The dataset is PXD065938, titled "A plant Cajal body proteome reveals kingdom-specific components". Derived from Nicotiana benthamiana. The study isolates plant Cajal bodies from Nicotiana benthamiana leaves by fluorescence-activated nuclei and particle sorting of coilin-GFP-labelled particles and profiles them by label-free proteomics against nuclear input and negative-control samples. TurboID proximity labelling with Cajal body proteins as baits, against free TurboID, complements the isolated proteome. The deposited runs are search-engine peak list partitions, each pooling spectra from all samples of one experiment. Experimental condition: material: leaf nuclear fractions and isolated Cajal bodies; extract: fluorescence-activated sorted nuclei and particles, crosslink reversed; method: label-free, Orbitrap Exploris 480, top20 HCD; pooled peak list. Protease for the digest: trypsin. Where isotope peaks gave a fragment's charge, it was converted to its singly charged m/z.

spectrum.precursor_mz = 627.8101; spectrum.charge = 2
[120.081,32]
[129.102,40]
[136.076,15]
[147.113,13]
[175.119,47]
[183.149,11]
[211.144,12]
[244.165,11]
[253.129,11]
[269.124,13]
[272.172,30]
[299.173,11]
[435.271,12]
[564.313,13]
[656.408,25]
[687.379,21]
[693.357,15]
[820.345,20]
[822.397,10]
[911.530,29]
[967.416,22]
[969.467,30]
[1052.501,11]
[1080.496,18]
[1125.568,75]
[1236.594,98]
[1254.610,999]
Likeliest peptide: ERFEEEFLR (99%)
PTMs: none
Molecular formula: C56H83N15O18
Monoisotopic mass: 1253.6041 Da
Precursor error: +1.3 ppm
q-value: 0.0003
Precursor neutral mass: 1253.606 Da
Assignments:
175.119	y1
435.271	y3
564.313	y4
693.357	y5
822.397	y6
969.467	y7
1125.568	y8
820.345	b6
967.416	b7
1080.496	b8
269.124	b2-NH3
1052.501	a8
1254.610	precursor
120.081	imm. F